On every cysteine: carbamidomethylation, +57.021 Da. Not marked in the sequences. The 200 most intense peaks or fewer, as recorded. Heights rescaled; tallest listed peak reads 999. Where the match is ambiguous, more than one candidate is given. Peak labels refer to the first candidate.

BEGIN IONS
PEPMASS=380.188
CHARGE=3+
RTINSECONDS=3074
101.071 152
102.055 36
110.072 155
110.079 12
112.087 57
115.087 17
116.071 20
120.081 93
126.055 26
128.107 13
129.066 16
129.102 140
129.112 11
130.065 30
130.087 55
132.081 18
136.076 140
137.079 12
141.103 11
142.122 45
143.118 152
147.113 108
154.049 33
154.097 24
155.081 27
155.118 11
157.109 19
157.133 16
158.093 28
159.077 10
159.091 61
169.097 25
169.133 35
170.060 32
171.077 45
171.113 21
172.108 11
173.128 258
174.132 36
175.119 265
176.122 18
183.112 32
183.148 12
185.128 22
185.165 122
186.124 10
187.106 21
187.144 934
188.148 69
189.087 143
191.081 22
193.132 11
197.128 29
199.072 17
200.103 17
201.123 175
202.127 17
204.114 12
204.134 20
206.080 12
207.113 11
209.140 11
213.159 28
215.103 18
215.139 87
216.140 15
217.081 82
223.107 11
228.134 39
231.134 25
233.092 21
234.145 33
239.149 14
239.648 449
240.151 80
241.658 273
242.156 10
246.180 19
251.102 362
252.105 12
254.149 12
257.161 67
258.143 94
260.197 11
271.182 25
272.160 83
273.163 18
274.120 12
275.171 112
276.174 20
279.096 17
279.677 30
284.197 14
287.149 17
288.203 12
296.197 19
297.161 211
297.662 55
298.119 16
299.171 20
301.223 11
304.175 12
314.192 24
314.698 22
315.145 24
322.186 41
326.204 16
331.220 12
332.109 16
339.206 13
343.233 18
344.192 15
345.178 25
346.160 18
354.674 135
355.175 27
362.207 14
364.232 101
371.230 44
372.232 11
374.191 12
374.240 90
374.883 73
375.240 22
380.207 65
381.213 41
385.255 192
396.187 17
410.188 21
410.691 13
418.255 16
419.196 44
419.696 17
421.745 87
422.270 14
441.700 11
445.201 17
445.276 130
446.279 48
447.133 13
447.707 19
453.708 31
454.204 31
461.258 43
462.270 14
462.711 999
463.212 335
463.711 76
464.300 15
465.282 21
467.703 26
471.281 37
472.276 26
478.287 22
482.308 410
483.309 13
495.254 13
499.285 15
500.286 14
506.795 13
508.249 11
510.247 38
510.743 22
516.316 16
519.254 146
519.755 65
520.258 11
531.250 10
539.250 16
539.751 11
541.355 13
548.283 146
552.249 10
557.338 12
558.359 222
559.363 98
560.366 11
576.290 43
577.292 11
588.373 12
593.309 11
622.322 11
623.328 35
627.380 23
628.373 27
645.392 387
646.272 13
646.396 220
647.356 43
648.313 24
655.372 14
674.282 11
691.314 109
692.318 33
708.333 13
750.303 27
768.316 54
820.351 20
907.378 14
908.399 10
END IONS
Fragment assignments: {"462.711": "y(7)^2", "187.144": "a(2)", "239.648": "y(3)^2", "463.212": "y(7)^2 iso1", "175.119": "y(1)", "297.161": "y(4)^2", "519.254": "y(8)^2", "354.674": "y(5)^2", "691.314": "y(5)-NH3", "120.081": "immonium F", "215.139": "b(2)", "240.151": "y(3)^2 iso1", "463.711": "y(7)^2 iso2", "188.148": "a(2) iso1", "519.755": "y(8)^2 iso1", "112.087": "immonium R-NH3", "297.662": "y(4)^2 iso1", "419.196": "y(6)^2", "461.258": "y(3)-NH3", "576.290": "y(4)-NH3", "510.247": "y(8)-H2O^2", "102.055": "immonium E", "692.318": "y(5)-NH3 iso1", "453.708": "y(7)-H2O^2", "197.128": "b(2)-H2O", "158.093": "y(1)-NH3", "355.175": "y(5)^2 iso1", "231.134": "y(3)-NH3^2", "314.192": "y(2)-NH3", "478.287": "y(3)", "410.188": "y(6)-H2O^2", "820.351": "y(6)-NH3", "157.109": "y(1)-H2O", "346.160": "y(5)-NH3^2", "176.122": "y(1) iso1", "419.696": "y(6)^2 iso1", "332.109": "SED internal", "216.140": "b(2) iso1", "447.133": "SEDD internal", "410.691": "y(6)-H2O^2 iso1", "331.220": "y(2)", "577.292": "y(4)-NH3 iso1", "520.258": "y(8)^2 iso2", "129.112": "immonium R", "593.309": "y(4)"}
Possible identities:
  TLSEDDFRR 99%
Modifications: none | Calculated mass: 1137.5415 Da | Explained intensity: 39% | Backbone bonds with an ion: 8 of 8 | Source protein: Sodium channel protein type 7 subunit alpha (Scn7a, B1AYL1) | Residues whose order the peaks leave open: none

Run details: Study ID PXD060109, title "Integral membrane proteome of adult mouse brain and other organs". Taxon: Mus musculus. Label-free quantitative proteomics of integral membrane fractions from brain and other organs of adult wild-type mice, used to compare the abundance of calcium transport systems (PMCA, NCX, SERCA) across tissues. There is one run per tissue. Enzyme: trypsin.